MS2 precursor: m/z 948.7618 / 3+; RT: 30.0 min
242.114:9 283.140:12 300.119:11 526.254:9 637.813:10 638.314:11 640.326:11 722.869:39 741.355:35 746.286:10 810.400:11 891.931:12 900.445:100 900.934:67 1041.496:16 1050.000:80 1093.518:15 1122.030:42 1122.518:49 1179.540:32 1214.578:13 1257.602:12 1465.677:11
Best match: GEDGKDGSP[Oxidation]GEP[Oxidation]GANGLP[Oxidation]GAAGERGAP[Oxidation]GFR
Confidence: possible
Competing matches: n/a
Neutral mass: 2843.264 Da
Fragment assignments:
| m/z | ion |
|---|---|
| 900.445 | y19^2 |
| 1050.000 | y22^2 |
| 1122.030 | y24^2 |
| 722.869 | y15^2 |
| 1179.540 | y25^2 |
| 1041.496 | y22-NH3^2 |
| 1093.518 | y23^2 |
| 891.931 | y19-NH3^2 |
| 1257.602 | y13-NH3 |
| 638.314 | y13^2 M+1 |
| 300.119 | P[Oxidation]GE internal |
| 637.813 | y13^2 |
| 242.114 | P[Oxidation]GA internal |

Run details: The sample derives from Homo sapiens. Conditions of this sample: material: skin, inner arm (sun-protected); extract: insoluble ECM fraction (CNBr digest). Digestion protease: trypsin. Instrument of acquisition: LTQ Orbitrap Velos.